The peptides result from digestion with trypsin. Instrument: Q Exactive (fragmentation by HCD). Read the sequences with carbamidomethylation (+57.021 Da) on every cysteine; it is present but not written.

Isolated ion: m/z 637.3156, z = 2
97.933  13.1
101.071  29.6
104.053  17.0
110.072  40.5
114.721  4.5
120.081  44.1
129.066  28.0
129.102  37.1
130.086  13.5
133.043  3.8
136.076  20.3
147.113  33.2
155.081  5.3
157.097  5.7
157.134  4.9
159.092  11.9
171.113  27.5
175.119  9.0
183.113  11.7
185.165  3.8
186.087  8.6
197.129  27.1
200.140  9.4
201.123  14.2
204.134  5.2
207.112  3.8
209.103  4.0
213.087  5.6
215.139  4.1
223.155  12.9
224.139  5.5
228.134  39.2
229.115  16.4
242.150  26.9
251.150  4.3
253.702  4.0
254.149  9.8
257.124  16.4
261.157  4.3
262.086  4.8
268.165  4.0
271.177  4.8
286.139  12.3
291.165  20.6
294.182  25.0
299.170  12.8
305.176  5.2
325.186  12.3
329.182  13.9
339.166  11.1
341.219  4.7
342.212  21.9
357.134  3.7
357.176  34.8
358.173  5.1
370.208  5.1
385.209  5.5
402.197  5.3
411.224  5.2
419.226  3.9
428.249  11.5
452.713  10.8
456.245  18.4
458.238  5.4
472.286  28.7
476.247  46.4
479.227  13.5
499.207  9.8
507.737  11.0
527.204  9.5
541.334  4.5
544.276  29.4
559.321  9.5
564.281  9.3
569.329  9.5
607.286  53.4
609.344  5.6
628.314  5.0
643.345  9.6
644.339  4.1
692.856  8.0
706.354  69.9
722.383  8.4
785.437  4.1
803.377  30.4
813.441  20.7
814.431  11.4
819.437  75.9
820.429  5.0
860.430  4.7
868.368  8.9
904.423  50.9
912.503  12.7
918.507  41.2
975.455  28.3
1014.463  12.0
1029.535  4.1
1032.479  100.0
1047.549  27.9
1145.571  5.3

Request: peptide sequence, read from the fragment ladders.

Precursor neutral mass is 1272.617 Da (m/z 637.3156, charge state 2+).

y series, reading in from the C-terminus, initial value water plus a proton (19.018):
y1 147.113: +128.095 = K
y2 294.182: +147.069 = F
y4 544.276: +250.094 = a gap (could be S + Y, in either order)
y5 643.345: +99.069 = V
y6 803.377: +160.032 = C(+57.02)
y7 904.423: +101.046 = T
y8 975.455: +71.032 = A
y9 1032.479: +57.024 = G
y10 1145.571: +113.092 = L/I
Remaining mass between the last y ion and MH+: 128.05 = a gap (could be Q, or A + G, in either order)

Series: b; read from: N-terminus; start: a proton (1.007):
b 129.066: +128.059 = a gap (could be Q, or A + G, in either order)
b 242.150: +113.084 = L/I
b 299.170: +57.020 = G
b 370.208: +71.038 = A

Partial sequence: {128.059}LGATCV{250.094}FK. Any L could be I.

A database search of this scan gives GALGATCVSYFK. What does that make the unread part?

128.059 Da is GA, whose residues add up to 128.059.
250.094 Da is SY, whose residues add up to 250.095.
Whole peptide: calculated 1272.617 Da, measured 1272.617.

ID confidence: near certain
Interpreted peaks: 101.071 -> a2 | 120.081 -> immonium F | 129.066 -> b2 | 129.102 -> y1-H2O | 130.086 -> y1-NH3 | 133.043 -> immonium C(cam) | 136.076 -> immonium Y | 147.113 -> y1 | 224.139 -> b3-H2O | 242.150 -> b3 | 271.177 -> a4 | 294.182 -> y2 | 299.170 -> b4 | 342.212 -> a5 | 370.208 -> b5 | 452.713 -> y7^2 | 479.227 -> y8-H2O^2 | 507.737 -> y9-H2O^2 | 544.276 -> y4 | 564.281 -> y10-H2O^2 | 628.314 -> parent-H2O^2 | 643.345 -> y5 | 803.377 -> y6 | 904.423 -> y7 | 975.455 -> y8 | 1014.463 -> y9-H2O | 1032.479 -> y9 | 1145.571 -> y10